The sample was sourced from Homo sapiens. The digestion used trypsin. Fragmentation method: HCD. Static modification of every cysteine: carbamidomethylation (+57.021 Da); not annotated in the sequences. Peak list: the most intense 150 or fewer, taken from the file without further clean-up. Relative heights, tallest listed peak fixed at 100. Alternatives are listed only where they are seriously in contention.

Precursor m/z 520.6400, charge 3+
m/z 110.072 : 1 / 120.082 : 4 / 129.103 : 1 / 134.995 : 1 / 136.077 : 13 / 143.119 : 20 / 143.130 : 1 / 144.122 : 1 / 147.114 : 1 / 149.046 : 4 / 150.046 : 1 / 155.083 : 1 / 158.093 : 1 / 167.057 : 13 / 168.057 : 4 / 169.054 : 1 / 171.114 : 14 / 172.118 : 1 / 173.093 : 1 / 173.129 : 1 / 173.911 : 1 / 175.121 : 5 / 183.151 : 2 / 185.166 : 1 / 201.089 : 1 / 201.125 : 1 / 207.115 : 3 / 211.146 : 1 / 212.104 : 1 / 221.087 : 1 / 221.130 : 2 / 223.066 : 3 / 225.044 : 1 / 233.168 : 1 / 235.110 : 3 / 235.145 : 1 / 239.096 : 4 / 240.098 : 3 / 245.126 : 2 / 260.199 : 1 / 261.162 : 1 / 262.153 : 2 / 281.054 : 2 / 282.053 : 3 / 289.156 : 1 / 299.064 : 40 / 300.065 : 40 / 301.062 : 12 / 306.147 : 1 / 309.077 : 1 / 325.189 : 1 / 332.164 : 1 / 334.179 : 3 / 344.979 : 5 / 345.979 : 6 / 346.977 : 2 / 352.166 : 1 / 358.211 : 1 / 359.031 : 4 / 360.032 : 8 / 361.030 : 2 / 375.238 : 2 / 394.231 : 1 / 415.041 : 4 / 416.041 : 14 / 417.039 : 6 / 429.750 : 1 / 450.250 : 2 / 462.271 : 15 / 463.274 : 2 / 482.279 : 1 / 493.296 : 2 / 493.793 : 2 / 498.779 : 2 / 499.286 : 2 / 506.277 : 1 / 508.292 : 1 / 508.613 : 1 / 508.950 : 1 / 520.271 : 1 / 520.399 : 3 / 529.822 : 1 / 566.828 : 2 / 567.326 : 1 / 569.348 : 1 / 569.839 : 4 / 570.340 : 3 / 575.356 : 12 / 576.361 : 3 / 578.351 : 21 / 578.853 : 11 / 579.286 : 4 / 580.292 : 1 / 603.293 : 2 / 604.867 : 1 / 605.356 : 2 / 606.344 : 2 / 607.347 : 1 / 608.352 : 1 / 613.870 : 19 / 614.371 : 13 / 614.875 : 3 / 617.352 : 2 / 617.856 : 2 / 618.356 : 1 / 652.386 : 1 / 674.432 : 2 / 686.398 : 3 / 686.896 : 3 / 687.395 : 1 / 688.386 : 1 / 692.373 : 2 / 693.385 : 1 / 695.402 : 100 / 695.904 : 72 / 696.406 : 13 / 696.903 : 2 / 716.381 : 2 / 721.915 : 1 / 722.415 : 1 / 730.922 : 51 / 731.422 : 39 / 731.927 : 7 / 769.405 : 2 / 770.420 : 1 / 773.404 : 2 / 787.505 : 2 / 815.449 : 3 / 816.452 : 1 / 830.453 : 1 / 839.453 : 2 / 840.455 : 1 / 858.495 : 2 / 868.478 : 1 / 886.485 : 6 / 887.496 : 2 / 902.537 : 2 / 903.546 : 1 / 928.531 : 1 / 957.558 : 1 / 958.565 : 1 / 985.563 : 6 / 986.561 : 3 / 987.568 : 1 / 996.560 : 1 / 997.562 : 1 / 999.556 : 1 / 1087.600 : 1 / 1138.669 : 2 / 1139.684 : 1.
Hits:
1) VAYAPRDLVISISR, probability 99%
Molecular formula: C70H118N20O20
Monoisotopic mass: 1558.8831 Da
Precursor error: +9.6 ppm
Matched intensity: 67%
Organism: Homo sapiens
Order not fixed by the main ion series: none
Peak labels: 136.08 imm. Y | 143.12 a2+ | 144.12 a2+ 13C | 158.09 y1-NH3+ | 171.11 b2+ | 172.12 b2+ 13C | 173.13 IS-CO internal | 175.12 y1+ | 201.13 IS internal | 207.12 AY-CO internal | 235.11 AY internal | 245.13 y2-NH3+ | 262.15 y2+ | 306.15 AYA internal | 332.16 YAP internal | 334.18 b3+ | 358.21 y3-NH3+ | 375.24 y3+ | 462.27 y4+ | 463.27 y4+ 13C | 482.28 PRDL internal | 529.82 y9++ | 569.35 y10-H2O++ | 569.84 y10-NH3++ | 570.34 y10-NH3++ 13C | 575.36 y5+ | 576.36 y5+ 13C | 578.35 y10++ | 578.85 y10++ 13C | 604.87 y11-H2O++ | 605.36 y11-NH3++ | 613.87 y11++ | 614.37 y11++ 13C | 614.88 y11++ 13C2 | 674.43 y6+ | 686.40 y12-H2O++ | 686.90 y12-H2O++ 13C | 687.40 y12-H2O++ 13C2 | 695.40 y12++ | 695.90 y12++ 13C | 696.41 y12++ 13C2 | 696.90 y12++ 13C3 | 721.92 y13-H2O++ | 722.42 y13-H2O++ 13C | 730.92 y13++ | 731.42 y13++ 13C | 731.93 y13++ 13C2 | 773.40 b7+ | 787.51 y7+ | 858.50 a8+ | 868.48 b8-H2O+ | 886.49 b8+ | 887.50 b8+ 13C | 902.54 y8+ | 903.55 y8+ 13C | 957.56 a9+ | 958.57 a9+ 13C | 985.56 b9+ | 986.56 b9+ 13C | 987.57 b9+ 13C2 | 1138.67 y10-NH3+